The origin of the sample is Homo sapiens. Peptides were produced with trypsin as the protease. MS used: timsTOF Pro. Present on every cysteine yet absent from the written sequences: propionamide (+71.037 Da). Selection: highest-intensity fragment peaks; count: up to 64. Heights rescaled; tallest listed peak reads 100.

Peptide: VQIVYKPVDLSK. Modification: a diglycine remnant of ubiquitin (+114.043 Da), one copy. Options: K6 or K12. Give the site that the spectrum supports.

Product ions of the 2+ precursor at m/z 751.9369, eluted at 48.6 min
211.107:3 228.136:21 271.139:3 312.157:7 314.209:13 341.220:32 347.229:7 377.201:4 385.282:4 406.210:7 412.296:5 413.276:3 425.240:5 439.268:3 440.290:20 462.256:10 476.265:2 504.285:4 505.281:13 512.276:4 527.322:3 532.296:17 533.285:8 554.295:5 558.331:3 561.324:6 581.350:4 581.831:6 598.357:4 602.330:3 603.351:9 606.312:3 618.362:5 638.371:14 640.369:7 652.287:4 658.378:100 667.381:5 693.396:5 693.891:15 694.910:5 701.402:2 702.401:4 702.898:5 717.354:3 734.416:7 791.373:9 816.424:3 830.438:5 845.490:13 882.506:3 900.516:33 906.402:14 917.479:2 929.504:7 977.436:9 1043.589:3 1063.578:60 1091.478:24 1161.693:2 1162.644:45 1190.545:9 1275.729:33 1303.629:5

The ion evidence from y4 at 462.256, y6 at 658.378 and b6 at 845.490 matches a modified K6 and not a modification on K12. Answer: K6 (VQIVYK[GG]PVDLSK).

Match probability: 90%
Fragment annotation: 347.229 = y3; 462.256 = y4; 561.324 = y5; 658.378 = y6; 900.516 = y7; 1063.578 = y8; 532.296 = y8++; 1162.644 = y9; 581.831 = y9++; 1275.729 = y10; 638.371 = y10++; 702.401 = y11++; 228.136 = b2; 341.220 = b3; 440.290 = b4; 603.351 = b5; 845.490 = b6; 640.369 = y6-H2O; 882.506 = y7-H2O; 693.396 = y11-H2O++; 693.891 = y11-NH3++; 211.107 = b2-NH3; 412.296 = a4; 312.157 = int PVD; 406.210 = int YK[GG]; 425.240 = int PVDL; 439.268 = int K[GG]PV; 504.285 = int QIVY; 505.281 = int VYK[GG]; 512.276 = int PVDLS; 554.295 = int K[GG]PVD; 602.330 = int VYK[GG]P; 618.362 = int IVYK[GG]; 702.898 = y11++ iso1